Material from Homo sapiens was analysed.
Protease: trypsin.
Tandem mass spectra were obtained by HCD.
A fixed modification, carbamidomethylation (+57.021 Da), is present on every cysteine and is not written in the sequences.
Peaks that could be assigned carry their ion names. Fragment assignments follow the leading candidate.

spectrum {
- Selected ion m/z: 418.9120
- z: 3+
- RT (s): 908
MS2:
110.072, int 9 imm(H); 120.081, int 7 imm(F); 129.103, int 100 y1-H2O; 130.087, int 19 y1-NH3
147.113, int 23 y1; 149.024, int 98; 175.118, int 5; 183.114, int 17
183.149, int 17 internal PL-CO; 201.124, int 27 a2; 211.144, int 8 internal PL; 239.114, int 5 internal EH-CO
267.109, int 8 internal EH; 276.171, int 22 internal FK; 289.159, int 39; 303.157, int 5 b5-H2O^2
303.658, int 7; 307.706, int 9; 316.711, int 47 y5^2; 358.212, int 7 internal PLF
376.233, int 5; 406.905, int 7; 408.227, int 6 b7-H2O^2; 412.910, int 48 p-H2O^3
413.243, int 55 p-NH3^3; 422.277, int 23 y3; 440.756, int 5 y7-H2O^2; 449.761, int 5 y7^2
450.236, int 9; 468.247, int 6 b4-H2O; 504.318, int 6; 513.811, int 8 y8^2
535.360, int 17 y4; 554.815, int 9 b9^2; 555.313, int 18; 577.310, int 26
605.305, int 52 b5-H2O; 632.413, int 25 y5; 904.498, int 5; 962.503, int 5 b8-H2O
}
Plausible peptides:
1. EVKEHPLFKK	99%
PTMs: none | Calculated mass: 1253.7132 Da | Intensity explained: 69% | Backbone bonds with an ion: 6 of 9 | Protein match: G protein-coupled receptor kinase 6 (GRK6, P43250) | Position in protein: 441-450 | Protein's organism: Homo sapiens | Precursor neutral mass: 1253.714 Da